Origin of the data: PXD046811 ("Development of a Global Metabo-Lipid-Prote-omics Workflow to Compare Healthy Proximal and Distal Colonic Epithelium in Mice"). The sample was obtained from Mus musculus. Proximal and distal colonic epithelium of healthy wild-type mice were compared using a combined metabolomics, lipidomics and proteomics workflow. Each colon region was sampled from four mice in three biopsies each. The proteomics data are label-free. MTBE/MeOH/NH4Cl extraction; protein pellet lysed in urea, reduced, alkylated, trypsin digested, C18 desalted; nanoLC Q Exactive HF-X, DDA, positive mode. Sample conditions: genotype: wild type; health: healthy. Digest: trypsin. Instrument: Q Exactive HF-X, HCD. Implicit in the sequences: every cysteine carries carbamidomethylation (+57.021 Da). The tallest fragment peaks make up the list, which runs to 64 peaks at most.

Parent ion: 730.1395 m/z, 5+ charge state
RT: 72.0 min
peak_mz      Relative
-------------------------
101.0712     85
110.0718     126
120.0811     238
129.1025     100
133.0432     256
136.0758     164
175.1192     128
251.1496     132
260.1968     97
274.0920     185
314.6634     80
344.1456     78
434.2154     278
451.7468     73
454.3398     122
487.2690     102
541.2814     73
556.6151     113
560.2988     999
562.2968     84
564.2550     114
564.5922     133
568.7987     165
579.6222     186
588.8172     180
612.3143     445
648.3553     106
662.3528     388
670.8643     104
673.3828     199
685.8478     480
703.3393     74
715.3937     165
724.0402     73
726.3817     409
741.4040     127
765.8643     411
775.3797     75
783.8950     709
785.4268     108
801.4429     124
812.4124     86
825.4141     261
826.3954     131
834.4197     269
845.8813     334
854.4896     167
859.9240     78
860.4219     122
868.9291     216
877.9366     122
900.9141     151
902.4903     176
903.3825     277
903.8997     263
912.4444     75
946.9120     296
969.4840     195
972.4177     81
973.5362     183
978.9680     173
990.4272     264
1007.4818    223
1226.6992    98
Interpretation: RYNPPIIHQGFQDTSSDCCFSYATQIPCKR
Estimated confidence: secure
Modified residues: only the fixed ones; Calculated mass: 3645.6551 Da; Precursor error: +1.6 ppm; Bonds covered: 21 of 29; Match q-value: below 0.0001; Protein match: C-C motif chemokine 6 (Ccl6, P27784); Residues: 33-62; Species: Mus musculus; Precursor neutral mass: 3645.661 Da; Order not shown by the fragments: R1-N3, H8-G10, S16-D17, P27-K29
Labelled peaks: 101.0712 [imm. Q], 110.0718 [imm. H], 120.0811 [imm. F], 133.0432 [imm. C(cam)], 136.0758 [imm. Y], 175.1192 [y1], 251.1496 [internal IH], 314.6634 [b5 2+], 434.2154 [b3], 451.7468 [y7 2+], 487.2690 [y8 2+], 556.6151 [b14 3+], 560.2988 [y4], 564.2550 [y13 3+], 564.5922 [y13 3+ isotope], 568.7987 [y9 2+], 588.8172 [b10 2+], 612.3143 [y10 2+], 662.3528 [b11 2+], 673.3828 [y5], 685.8478 [y11 2+], 726.3817 [b12 2+], 741.4040 [b6], 765.8643 [y12 2+], 775.3797 [b13-NH3 2+], 783.8950 [b13 2+], 801.4429 [y6], 825.4141 [b14-H2O 2+], 834.4197 [b14 2+], 845.8813 [y13 2+], 854.4896 [b7], 868.9291 [b15-H2O 2+], 877.9366 [b15 2+], 902.4903 [y7], 912.4444 [b16-H2O 2+], 946.9120 [y15 2+], 978.9680 [b17 2+], 990.4272 [y16 2+]